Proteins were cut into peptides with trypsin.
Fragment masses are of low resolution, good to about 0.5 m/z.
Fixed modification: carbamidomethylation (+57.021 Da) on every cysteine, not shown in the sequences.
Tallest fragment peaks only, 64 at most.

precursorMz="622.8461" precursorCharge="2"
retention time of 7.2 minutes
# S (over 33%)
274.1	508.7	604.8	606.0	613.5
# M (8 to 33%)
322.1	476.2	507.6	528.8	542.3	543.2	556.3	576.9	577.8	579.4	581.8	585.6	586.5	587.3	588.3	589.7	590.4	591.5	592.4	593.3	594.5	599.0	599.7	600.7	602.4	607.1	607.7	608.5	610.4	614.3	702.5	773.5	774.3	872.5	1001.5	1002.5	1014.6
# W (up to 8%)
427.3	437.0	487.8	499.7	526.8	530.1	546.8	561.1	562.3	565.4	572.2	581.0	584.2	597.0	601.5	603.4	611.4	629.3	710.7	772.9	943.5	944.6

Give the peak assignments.
- 542.3: y5
- 702.5: y6 +C
- 773.5: y7 +A
- 872.5: y8 +V
- 943.5: y9 +A
- 1014.6: y10 +A
- 1001.5: b10
- 274.1: a3
- 613.5: parent-H2O++
- 944.6: y9 iso1
- 1002.5: b10 iso1

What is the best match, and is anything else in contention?
1) MVAAVACAKVPK | 0.99

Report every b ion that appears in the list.
b10.

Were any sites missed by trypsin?
Count: 1. Location: after K9.

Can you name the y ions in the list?
y5, y6, y7, y8, y9 and y10.

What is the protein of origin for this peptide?
Methylcrotonoyl-CoA carboxylase beta chain, mitochondrial (Mccc2, Q3ULD5), residues 425 to 436.